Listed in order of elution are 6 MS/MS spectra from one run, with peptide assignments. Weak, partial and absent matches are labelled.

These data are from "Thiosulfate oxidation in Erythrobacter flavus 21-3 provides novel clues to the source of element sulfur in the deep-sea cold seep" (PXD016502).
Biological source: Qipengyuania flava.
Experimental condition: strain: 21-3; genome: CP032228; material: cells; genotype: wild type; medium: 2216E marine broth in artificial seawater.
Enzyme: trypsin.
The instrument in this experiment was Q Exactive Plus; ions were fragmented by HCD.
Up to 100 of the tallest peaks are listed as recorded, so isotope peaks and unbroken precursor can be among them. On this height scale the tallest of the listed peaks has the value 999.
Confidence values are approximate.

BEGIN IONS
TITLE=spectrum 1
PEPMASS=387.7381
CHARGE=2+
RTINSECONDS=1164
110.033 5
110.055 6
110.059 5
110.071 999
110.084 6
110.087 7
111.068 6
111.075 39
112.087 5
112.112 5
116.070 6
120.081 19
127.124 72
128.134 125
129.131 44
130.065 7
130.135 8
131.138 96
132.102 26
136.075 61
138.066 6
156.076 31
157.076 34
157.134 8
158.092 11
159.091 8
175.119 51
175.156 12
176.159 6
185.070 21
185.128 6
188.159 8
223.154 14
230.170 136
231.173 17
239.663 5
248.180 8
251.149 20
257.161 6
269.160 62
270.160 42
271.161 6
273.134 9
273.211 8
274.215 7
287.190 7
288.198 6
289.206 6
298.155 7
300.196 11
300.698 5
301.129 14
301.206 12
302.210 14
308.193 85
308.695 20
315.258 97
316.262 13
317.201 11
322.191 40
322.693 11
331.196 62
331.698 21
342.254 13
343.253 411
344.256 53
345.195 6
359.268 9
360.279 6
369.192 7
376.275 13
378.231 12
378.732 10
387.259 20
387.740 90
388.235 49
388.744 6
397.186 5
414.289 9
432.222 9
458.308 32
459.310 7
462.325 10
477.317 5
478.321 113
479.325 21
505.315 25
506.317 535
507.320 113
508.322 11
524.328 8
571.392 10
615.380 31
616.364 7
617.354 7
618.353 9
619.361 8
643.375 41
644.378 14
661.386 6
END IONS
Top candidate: unidentified

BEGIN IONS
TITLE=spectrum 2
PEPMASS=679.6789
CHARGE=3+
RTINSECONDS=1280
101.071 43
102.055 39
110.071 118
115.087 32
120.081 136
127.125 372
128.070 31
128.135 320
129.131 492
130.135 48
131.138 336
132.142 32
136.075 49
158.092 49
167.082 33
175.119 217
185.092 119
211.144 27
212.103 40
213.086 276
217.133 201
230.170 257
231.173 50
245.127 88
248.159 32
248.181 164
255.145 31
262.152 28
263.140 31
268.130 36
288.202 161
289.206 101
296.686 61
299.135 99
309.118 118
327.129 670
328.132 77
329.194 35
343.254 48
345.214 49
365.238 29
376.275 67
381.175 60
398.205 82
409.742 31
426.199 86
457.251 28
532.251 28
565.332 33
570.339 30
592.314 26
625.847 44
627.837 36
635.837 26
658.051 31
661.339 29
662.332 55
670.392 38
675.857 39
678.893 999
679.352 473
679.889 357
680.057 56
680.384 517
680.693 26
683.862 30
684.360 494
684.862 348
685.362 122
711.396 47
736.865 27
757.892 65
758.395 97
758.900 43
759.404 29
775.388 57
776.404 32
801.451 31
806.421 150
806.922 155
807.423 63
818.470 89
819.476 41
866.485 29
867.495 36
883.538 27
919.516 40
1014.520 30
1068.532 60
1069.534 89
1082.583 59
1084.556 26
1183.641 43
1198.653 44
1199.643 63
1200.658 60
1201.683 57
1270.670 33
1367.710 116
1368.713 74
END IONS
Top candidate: none found

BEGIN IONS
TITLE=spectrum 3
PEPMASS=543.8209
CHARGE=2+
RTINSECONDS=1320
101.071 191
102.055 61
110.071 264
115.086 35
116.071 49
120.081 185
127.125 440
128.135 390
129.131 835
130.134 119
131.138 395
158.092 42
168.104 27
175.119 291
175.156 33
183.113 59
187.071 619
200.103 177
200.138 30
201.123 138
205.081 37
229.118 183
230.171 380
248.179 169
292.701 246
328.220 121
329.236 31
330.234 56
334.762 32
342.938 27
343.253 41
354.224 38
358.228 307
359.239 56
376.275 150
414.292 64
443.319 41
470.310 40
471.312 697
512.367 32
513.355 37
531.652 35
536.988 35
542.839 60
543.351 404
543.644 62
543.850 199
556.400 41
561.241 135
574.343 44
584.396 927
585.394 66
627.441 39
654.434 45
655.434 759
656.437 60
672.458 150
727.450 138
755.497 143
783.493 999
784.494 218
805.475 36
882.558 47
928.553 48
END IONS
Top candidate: [TMT6plex]-QLLAQVEG [fairly confident, 85%]
Ions assigned: [(205.081, "y2"), (358.228, "b1"), (471.312, "b2"), (584.396, "b3"), (655.434, "b4"), (783.493, "b5"), (882.558, "b6"), (187.071, "y2-H2O"), (330.234, "a1"), (443.319, "a2"), (556.400, "a3"), (627.441, "a4"), (755.497, "a5"), (200.103, "int(AQ)"), (201.123, "int(VE-CO)"), (229.118, "int(VE)"), (101.071, "immonium Q"), (102.055, "immonium E"), (230.171, "tag ion"), (127.125, "reporter ion"), (128.135, "reporter ion"), (129.131, "reporter ion"), (130.134, "reporter ion"), (131.138, "reporter ion"), (585.394, "b3 13C"), (656.437, "b4 13C"), (784.494, "b5 13C")]

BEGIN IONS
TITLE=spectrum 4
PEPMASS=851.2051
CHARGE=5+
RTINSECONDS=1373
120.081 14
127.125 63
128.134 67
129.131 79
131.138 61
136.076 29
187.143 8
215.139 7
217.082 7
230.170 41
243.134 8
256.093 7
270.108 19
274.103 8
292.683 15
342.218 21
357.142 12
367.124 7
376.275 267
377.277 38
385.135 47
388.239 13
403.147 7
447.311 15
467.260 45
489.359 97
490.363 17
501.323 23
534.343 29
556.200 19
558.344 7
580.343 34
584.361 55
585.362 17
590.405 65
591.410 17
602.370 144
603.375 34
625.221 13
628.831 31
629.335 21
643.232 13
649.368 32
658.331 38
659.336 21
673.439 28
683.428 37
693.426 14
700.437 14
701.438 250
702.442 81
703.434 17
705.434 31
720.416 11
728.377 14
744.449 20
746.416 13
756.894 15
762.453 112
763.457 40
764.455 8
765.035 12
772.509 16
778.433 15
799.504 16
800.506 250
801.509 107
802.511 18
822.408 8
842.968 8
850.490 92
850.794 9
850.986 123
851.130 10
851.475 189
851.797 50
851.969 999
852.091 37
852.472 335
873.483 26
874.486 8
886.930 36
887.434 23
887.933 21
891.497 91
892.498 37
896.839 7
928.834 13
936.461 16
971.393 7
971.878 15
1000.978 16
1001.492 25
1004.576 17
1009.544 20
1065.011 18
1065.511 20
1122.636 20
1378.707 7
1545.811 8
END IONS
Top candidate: unknown

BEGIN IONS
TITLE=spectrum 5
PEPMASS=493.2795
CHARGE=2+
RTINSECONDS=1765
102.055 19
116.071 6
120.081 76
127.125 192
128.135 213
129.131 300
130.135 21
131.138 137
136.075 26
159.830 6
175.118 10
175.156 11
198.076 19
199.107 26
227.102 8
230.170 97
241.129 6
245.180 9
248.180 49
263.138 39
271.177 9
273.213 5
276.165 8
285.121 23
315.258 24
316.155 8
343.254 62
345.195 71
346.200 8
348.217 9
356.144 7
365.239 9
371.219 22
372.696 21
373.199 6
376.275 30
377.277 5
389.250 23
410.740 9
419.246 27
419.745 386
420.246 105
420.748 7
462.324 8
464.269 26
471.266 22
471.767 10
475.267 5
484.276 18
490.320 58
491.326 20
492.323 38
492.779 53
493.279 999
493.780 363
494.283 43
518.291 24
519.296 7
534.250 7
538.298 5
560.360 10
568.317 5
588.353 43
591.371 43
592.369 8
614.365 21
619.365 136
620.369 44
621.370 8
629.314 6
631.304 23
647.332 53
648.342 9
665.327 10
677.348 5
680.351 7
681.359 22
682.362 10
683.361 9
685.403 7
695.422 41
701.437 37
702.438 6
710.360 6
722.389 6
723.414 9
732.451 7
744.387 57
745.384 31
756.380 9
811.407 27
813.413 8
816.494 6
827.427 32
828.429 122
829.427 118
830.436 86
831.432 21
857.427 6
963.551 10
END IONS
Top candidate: not identified

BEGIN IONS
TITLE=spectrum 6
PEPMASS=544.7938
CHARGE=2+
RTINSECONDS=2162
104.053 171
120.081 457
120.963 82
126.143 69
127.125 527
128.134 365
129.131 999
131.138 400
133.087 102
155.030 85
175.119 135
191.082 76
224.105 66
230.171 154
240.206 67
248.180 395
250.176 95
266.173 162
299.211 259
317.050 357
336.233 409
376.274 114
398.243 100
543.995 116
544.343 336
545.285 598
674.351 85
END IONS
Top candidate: no peptide assigned